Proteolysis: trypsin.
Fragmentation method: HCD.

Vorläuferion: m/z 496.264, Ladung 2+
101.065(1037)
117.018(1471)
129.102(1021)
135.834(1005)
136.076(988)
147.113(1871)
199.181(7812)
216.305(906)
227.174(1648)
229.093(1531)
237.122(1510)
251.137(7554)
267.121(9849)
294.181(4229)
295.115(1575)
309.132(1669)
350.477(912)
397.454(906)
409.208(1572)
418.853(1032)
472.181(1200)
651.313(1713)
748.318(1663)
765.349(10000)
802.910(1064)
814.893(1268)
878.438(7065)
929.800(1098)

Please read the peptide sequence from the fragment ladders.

The precursor's neutral mass is 990.513 Da, given m/z 496.264 and charge 2+.

In the y series, reading runs from the C-terminus and begins at water plus a proton (19.018):
y1 147.113: +128.095 = K
y2 294.181: +147.068 = F
y3 409.208: +115.027 = D
y5 651.313: +242.105 = possibly N + Q
y6 765.349: +114.036 = N
y7 878.438: +113.089 = L/I
The gap from the last y ion to the whole peptide (MH+) is 113.08, which corresponds to L/I

Putting the steps together: LLN[242.105]DFK. This is not a full sequence. L is written for L/I.

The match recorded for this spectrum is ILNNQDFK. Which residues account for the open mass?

NQ weighs 242.102, for the gap of 242.105.
The whole peptide comes to 990.513 Da, against 990.513 measured.

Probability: 0.99
Fragment assignments:
* 765.349 = y6
* 199.181 = a2
* 878.438 = y7
* 294.181 = y2
* 147.113 = y1
* 651.313 = y5
* 748.318 = y6-NH3
* 227.174 = b2
* 409.208 = y3
* 229.093 = int. NN
* 472.181 = int. NNQD
* 129.102 = y1-H2O